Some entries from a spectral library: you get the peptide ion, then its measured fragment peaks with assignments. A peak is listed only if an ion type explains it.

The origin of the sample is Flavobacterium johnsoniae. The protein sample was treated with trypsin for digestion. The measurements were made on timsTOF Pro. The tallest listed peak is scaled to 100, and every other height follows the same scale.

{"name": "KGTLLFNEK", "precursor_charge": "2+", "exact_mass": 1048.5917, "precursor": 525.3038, "ions": [[373.174, 3, "y3-NH3"], [390.196, 11, "y3"], [513.339, 8, "b5"], [537.263, 13, "y4"], [650.358, 8, "y5"], [757.428, 3, "b7-NH3"], [763.439, 16, "y6"], [774.449, 4, "b7"], [846.475, 2, "y7-H2O"], [864.477, 6, "y7"], [904.495, 7, "y8-NH3"], [921.502, 28, "y8"], [1049.598, 100, "precursor"]]}
Confidence: 99%